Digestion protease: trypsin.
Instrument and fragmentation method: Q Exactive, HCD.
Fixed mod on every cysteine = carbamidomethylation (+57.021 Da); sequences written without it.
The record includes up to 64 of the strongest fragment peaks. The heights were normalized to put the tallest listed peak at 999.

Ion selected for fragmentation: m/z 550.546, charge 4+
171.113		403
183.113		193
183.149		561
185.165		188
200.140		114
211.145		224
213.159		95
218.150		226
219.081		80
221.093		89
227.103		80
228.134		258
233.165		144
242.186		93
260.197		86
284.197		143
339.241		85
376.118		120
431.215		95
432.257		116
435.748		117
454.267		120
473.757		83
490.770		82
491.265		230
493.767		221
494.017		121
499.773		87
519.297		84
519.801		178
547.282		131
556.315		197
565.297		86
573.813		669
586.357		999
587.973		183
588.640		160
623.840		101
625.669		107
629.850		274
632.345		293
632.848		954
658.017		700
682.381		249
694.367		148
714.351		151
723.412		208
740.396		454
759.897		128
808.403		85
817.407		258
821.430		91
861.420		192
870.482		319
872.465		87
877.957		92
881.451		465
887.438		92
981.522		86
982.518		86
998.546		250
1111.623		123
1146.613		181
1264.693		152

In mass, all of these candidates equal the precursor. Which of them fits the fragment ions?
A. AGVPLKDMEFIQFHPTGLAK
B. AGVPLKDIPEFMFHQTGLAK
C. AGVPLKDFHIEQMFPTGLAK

The answer is A.

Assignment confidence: 99%
Annotated peaks:
* 171.11 = int. GL
* 183.15 = int. PL-CO
* 200.14 = a3
* 211.15 = int. PL
* 218.15 = y2
* 228.13 = b3
* 242.19 = int. LK
* 339.24 = int. PLK
* 376.12 = int. DME
* 435.75 = y8^2
* 454.27 = int. PLKD
* 490.77 = y9-H2O^2
* 491.27 = y9-NH3^2
* 493.77 = y17^4
* 494.02 = y17^4 iso1
* 499.77 = y9^2
* 556.32 = y10^2
* 586.36 = y6
* 587.97 = y15^3
* 625.67 = y16^3
* 629.85 = y11^2
* 658.02 = y17^3
* 694.37 = y12^2
* 714.35 = int. PLKDME
* 723.41 = y7
* 759.90 = y13^2
* 808.40 = y14-H2O^2
* 817.41 = y14^2
* 870.48 = y8
* 872.47 = y15-H2O^2
* 881.45 = y15^2
* 981.52 = y9-NH3
* 982.52 = b18-H2O^2
* 998.55 = y9
* 1111.62 = y10